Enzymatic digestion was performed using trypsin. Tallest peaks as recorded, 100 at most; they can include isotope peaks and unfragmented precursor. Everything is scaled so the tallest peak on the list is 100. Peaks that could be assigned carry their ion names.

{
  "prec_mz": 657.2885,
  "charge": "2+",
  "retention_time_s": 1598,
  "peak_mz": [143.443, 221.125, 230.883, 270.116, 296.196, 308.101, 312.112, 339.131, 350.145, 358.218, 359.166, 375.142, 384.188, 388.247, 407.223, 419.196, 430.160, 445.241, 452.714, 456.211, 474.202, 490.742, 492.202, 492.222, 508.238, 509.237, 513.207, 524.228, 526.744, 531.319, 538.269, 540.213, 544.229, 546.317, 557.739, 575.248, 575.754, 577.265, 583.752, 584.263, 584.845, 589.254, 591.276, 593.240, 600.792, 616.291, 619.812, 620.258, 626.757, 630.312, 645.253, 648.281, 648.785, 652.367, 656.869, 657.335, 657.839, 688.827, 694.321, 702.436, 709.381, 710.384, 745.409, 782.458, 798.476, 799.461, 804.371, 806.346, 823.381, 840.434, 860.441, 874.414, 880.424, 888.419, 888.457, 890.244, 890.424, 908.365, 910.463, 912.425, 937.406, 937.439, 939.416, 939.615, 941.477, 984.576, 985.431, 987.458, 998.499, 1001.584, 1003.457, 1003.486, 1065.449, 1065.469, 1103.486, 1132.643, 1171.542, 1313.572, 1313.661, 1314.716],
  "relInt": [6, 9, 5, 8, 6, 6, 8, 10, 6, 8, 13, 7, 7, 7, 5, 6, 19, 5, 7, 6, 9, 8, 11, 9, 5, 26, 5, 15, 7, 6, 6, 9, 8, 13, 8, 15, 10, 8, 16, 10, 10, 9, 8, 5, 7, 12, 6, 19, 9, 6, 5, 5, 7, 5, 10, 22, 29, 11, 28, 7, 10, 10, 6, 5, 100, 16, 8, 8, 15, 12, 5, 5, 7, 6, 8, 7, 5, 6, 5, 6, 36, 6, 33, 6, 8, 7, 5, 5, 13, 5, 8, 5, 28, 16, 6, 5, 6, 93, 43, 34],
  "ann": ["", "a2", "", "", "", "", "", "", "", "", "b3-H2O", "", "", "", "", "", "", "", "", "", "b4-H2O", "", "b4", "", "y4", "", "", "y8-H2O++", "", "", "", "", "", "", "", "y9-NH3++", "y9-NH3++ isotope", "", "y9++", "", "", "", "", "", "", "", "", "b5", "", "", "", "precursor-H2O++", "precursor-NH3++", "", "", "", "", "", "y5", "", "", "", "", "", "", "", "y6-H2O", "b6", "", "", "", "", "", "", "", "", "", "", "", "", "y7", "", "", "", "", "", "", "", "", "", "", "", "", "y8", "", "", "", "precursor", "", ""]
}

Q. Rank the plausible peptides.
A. FTQDQWDM[+15.9949]VK
Chance of being right: 98%

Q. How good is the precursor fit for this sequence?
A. Theoretical m/z = 657.2952, thus error = -10.1 ppm.

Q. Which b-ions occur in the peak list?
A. b4, b5 and b6.